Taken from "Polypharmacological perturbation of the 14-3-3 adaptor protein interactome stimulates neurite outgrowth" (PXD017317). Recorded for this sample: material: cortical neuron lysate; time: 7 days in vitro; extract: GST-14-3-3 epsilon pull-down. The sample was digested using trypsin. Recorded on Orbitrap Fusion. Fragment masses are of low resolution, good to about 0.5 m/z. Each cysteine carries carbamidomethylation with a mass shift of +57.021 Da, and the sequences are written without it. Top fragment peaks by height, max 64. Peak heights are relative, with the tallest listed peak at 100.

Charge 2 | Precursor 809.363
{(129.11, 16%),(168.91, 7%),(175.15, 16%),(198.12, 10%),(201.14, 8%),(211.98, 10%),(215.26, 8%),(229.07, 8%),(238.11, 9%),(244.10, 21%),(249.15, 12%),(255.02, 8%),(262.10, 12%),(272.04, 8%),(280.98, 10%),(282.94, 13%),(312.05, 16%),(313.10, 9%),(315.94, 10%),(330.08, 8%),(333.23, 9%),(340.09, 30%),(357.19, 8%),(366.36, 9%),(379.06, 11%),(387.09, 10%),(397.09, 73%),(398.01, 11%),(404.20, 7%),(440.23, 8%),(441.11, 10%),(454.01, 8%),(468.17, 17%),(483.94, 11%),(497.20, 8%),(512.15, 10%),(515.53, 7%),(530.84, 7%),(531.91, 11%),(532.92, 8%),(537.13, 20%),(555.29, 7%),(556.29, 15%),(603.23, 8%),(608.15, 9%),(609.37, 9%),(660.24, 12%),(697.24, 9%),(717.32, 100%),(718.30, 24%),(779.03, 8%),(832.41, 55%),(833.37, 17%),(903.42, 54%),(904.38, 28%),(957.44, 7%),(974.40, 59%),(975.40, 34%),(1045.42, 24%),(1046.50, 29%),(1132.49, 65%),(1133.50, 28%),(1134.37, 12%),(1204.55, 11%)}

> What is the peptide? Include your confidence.
EGGGGGASAAADGGAGAAASR (99%)

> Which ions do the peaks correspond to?
mz,ion
717.32,y9
397.09,b6-H2O
1132.49,y14
974.40,y12
832.41,y10
903.42,y11
975.40,y12 isotope
340.09,b5-H2O
904.38,y11 isotope
1133.50,y14 isotope
718.30,y9 isotope
1045.42,y13
244.10,b3
833.37,y10 isotope
468.17,b7-H2O
175.15,y1
660.24,y8
262.10,y2
398.01,b6-H2O isotope
387.09,a6
697.24,b10-H2O
333.23,y3
603.23,y7
330.08,a5
957.44,y12-NH3
404.20,y4
168.91,b2-H2O
555.29,b8-H2O

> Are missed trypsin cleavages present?
There are none.

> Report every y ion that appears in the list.
y1, y2, y3, y4, y7, y8, y9, y10, y11, y12, y13 and y14.

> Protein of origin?
Kinase suppressor of ras 1 (Ksr1, A0A8I6AAT0), residues 16 to 36.

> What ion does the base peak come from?
The peak at m/z 717.32 is the ion y9, which here means the last 9 residues (GGAGAAASR), charge 1+.